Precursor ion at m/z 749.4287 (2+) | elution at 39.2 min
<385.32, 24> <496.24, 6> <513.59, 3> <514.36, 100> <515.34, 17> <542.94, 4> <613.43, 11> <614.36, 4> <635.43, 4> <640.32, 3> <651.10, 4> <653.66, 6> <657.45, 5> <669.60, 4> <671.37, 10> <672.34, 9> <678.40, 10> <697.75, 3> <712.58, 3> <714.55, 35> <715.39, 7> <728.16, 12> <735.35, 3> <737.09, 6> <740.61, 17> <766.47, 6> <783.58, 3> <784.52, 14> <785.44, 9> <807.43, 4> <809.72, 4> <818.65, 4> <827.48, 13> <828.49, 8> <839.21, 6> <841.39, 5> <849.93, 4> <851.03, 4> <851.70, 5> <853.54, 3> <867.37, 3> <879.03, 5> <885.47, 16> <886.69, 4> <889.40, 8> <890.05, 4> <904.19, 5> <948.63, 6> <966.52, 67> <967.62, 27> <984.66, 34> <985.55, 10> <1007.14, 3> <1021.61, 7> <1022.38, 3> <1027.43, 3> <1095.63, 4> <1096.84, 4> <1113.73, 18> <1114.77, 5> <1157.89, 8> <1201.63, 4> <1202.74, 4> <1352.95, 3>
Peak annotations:
  385.32 y3 +PLR
  514.36 y4 +E
  613.43 y5 +V
  714.55 y6 +T
  827.48 y7 +I
  635.43 y11^2
  671.37 b6
  784.52 b7 +I
  885.47 b8 +T
  984.66 b9 +V
  1113.73 b10 +E
  766.47 b7-18
  966.52 b9-18
  1095.63 b10-18
  740.61 p-18^2
  515.34 y4 M+1
  614.36 y5 M+1
  715.39 y6 M+1
  785.44 b7 M+1
  828.49 y7 M+1
  967.62 b9-18 M+1
  985.55 b9 M+1
  1114.77 b10 M+1
Proposed peptide: DILESLITVEPLR
Match probability: 0.99
Mods: none; Precursor error: -1.4 ppm; Matched intensity: 70%; Backbone bonds with an ion: 6 of 12; Protein's organism: Eubacterium limosum; Order taken from the database: D1-I2, L3-L6, P11-R13

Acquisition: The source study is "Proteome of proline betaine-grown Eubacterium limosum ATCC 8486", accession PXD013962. organism=Eubacterium limosum. Sample conditions: strain: ATCC 8486; material: cells; medium: defined medium with 50 mM proline betaine; treatment: growth substrate proline betaine. The enzyme used for digestion was trypsin. The instrument was Orbitrap Fusion. Fragment masses are of low resolution, good to about 0.5 m/z.